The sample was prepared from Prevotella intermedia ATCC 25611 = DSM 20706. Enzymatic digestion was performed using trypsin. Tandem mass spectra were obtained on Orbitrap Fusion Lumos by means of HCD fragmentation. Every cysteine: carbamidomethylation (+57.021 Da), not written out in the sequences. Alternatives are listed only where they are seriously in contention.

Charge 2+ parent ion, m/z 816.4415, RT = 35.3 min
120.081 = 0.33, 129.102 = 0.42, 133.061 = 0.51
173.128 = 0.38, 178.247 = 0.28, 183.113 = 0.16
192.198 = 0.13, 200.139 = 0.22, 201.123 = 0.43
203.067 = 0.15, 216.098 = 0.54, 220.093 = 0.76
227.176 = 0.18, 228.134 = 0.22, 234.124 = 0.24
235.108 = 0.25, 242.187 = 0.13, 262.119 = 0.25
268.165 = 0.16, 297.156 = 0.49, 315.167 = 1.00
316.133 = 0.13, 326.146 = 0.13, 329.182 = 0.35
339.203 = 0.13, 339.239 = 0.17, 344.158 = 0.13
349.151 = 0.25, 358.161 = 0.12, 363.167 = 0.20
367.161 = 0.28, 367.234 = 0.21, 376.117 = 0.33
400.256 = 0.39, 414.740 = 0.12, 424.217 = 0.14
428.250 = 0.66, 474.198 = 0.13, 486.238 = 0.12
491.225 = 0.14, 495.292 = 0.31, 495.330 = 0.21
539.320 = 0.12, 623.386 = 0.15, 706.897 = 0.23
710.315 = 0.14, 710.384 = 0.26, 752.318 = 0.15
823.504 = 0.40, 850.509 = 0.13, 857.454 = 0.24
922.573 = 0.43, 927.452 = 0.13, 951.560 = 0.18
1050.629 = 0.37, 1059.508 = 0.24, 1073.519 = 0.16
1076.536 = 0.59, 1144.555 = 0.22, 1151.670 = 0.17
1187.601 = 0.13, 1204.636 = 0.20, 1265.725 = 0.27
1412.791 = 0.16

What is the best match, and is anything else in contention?
VTNLKPGLVQTNFSN (near certain)

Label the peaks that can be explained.
120.08 is imm(F), 133.06 is y1, 173.13 is a2, 183.11 is b2-H2O, 200.14 is internal NL-CO, 201.12 is b2, 203.07 is y2-NH3, 216.10 is internal TN, 220.09 is y2, 228.13 is internal NL, 234.12 is internal NF-CO, 235.11 is internal FS, 242.19 is internal LK, 262.12 is internal NF, 268.17 is internal PGL, 297.16 is b3-H2O, 315.17 is b3, 326.15 is internal QTN-H2O, 329.18 is internal TNL, 339.24 is internal LKP, 344.16 is internal QTN, 349.15 is y3-H2O, 363.17 is internal TNF, 367.16 is y3, 367.23 is internal PGLV, 400.26 is a4, 428.25 is b4, 491.23 is internal QTNF, 495.29 is internal PGLVQ, 539.32 is b5-NH3, 706.90 is b13++, 710.32 is y6, 823.50 is b8, 922.57 is b9, 1050.63 is b10, 1059.51 is y10-NH3, 1076.54 is y10, 1151.67 is b11, 1187.60 is y11-NH3, 1204.64 is y11, 1265.73 is b12, 1412.79 is b13